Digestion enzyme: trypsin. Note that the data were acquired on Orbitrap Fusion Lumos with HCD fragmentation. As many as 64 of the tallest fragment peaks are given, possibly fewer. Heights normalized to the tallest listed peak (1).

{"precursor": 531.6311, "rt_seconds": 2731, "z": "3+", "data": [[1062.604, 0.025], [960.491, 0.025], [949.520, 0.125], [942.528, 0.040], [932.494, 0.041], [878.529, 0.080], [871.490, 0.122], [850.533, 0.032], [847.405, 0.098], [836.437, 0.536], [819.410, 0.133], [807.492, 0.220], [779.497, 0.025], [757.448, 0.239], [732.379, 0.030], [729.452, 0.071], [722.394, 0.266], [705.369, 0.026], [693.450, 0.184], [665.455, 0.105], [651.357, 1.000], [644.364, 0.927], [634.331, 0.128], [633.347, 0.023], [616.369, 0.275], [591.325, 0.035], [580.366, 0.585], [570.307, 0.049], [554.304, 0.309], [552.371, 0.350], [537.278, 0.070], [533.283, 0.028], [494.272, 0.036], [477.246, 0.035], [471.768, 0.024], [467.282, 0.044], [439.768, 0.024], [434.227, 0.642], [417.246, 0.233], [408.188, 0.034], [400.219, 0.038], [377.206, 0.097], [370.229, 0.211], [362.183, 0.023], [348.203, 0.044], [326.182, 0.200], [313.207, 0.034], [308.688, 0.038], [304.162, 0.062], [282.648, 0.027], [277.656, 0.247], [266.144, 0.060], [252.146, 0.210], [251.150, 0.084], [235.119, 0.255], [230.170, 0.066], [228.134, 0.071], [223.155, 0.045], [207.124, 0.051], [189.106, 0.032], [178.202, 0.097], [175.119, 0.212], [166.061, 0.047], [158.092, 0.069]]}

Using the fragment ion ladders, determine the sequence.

Neutral precursor mass: 1591.871 Da, from m/z 531.6311 at charge 3+.

With water plus a proton (19.018) as the starting point, the y ladder from the C-terminus reads:
y1 175.119: +156.101 = R
y2 304.162: +129.043 = E
y3 417.246: +113.084 = L/I
y4 554.304: +137.058 = H
y5 651.357: +97.053 = P
y6 722.394: +71.037 = A
y7 836.437: +114.043 = N
y8 949.520: +113.083 = L/I
y9 1062.604: +113.084 = L/I
Last y -> MH+ (whole peptide): 530.27 = maybe D + W, after taking off the terminal +229.16; order not shown

Beginning at a proton (1.007), read the b ions from the N-terminus:
b1 377.206: +376.199 = M(+15.99) with the terminal +229.16
b2 434.227: +57.021 = G
b4 644.364: +210.137 = maybe L/I + P; order not shown
b5 757.448: +113.084 = L/I
b6 871.490: +114.042 = N
b7 942.528: +71.038 = A

From b 434.227, y 1062.604 and the neutral mass: 97.06 = P

The match is (tmt)-M(ox)GPLINAPHLER (calculated mass 1591.871 Da). Caveat: nothing in these steps tells L from I.

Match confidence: near certain
Assignments:
651.357	y5+
644.364	b4+
434.227	b2+
580.366	b4-CH4SO+
836.437	y7+
554.304	y4+
616.369	a4+
722.394	y6+
235.119	int(PH)
277.656	y4++
757.448	b5+
417.246	y3+
807.492	b6-CH4SO+
175.119	y1+
370.229	b2-CH4SO+
326.182	y5++
693.450	b5-CH4SO+
819.410	y7-NH3+
634.331	y5-NH3+
949.520	y8+
871.490	b6+
377.206	b1+
251.150	int(HL)
878.529	b7-CH4SO+
228.134	int(IN)
729.452	a5+
537.278	y4-NH3+
158.092	y1-NH3+
230.170	intact tag
304.162	y2+
207.124	int(PH-CO)
223.155	int(HL-CO)
467.282	b3-CH4SO+
348.203	int(PHL)
932.494	y8-NH3+
942.528	b7+
400.219	y3-NH3+
477.246	int(PHLE)
705.369	y6-NH3+
1062.604	y9+
633.347	y5-H2O+